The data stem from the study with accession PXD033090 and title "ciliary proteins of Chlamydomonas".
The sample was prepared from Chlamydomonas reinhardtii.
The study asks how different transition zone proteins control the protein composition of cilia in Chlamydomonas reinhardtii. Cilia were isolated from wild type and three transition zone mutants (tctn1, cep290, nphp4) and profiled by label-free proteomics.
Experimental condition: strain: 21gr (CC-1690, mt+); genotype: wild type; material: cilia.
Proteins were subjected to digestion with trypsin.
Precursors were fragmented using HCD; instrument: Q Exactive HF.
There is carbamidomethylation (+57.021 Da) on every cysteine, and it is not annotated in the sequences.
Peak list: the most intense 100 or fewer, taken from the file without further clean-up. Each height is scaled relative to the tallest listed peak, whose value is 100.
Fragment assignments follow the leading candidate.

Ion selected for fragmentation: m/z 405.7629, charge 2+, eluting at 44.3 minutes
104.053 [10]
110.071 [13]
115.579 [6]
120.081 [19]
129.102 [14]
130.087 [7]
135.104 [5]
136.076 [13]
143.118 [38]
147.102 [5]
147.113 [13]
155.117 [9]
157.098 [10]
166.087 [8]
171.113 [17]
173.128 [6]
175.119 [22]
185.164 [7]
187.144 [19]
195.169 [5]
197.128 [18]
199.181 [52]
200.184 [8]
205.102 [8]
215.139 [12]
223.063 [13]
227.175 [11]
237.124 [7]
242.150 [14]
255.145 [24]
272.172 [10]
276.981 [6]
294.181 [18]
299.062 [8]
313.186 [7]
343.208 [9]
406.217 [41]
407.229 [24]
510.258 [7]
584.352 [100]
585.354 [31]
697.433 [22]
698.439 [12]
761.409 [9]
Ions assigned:
  175.119 y1
  272.172 y2
  343.208 y3
  584.352 y6
  697.433 y7
  227.175 b2
  255.145 y2-NH3
  199.181 a2
  143.118 int(LG-CO)
  171.113 int(LG)
  242.150 int(LGA)
  313.186 int(GALA)
  200.184 a2 M+1
  585.354 y6 M+1
  698.439 y7 M+1
Matches:
1. ILGALAPR | secure
Formula: C37H67N11O9
Theoretical neutral mass: 809.5123 Da
Mass error: -1.3 ppm
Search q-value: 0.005
Neutral mass: 809.511 Da